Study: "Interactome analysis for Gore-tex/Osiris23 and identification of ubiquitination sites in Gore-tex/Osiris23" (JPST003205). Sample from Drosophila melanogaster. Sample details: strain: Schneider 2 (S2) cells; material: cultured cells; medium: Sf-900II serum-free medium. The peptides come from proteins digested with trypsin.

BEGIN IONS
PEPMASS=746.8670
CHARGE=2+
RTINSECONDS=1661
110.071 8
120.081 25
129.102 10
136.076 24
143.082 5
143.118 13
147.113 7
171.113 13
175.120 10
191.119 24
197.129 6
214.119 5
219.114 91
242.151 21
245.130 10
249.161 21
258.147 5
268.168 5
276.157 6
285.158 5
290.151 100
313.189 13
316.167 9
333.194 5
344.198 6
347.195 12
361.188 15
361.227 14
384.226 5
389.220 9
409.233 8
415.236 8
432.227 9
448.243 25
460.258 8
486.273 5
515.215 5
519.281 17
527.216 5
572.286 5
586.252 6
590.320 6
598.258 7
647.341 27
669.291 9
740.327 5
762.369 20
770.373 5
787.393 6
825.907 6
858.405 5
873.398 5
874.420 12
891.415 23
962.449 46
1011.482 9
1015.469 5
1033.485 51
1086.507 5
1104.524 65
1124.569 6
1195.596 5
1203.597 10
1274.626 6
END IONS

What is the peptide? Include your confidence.
FAAVAAAEDGAATAEK
Estimated probability: 99%

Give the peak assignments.
120.081 is imm(F), 129.102 is y1-H2O, 143.082 is int. AA, 143.118 is int. AV-CO, 147.113 is y1, 171.113 is int. AV, 191.119 is a2, 214.119 is int. AAA, 219.114 is b2, 242.151 is int. AAV, 258.147 is y2-H2O, 276.157 is y2, 290.151 is b3, 313.189 is int. AAVA, 347.195 is y3, 361.227 is a4, 389.220 is b4, 448.243 is y4, 460.258 is b5, 519.281 is y5, 590.320 is y6, 647.341 is y7, 762.369 is y8, 873.398 is y9-H2O, 891.415 is y9, 962.449 is y10, 1015.469 is y11-H2O, 1033.485 is y11, 1086.507 is y12-H2O, 1104.524 is y12, 1203.597 is y13, 1274.626 is y14

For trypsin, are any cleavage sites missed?
No.

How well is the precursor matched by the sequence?
Calculation gives m/z 746.8675, hence an error of -0.7 ppm.